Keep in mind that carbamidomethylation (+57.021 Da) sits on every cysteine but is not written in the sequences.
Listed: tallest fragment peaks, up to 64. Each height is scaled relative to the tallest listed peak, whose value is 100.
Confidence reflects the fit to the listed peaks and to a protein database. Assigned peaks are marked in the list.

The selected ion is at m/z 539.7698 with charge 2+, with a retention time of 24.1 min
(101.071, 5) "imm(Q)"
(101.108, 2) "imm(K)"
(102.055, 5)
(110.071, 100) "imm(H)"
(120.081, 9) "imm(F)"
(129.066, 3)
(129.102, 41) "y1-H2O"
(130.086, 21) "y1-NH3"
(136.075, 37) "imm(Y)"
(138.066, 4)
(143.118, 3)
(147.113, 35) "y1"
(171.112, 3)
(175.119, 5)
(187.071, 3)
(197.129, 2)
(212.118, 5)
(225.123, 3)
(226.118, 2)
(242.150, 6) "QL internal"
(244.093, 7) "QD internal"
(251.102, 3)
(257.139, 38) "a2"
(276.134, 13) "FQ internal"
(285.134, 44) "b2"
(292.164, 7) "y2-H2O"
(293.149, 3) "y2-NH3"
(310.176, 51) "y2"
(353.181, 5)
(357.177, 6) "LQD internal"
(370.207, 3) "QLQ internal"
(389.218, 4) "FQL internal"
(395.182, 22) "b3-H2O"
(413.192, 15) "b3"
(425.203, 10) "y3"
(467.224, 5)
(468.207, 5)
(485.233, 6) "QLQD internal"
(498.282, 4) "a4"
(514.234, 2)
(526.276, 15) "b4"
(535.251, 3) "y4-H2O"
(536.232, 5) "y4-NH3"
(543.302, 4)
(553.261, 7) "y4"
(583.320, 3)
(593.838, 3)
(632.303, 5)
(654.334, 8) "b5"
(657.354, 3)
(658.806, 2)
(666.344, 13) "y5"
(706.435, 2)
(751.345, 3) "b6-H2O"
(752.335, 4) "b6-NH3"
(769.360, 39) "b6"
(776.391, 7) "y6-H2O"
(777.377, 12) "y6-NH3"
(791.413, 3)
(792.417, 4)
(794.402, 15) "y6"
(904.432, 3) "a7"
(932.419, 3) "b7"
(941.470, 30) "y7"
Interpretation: HFQLQDYK
Confidence: 0.99
Close rivals: nothing close
Precursor mass error: +0.7 ppm
Share of listed intensity explained: 88%
Bonds covered: 7 of 7
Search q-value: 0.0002
Species: Homo sapiens
Measured neutral mass: 1077.525 Da
Stretches of unproven order: none

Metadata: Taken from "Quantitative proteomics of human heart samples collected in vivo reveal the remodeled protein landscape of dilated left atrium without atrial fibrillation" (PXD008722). The sample was sourced from Homo sapiens. Sample conditions: material: right atrium biopsy; clinical group: mitral valve regurgitation; fraction: 11. For digestion, trypsin was used. The measurements used Q Exactive as the mass spectrometer and HCD for fragmentation.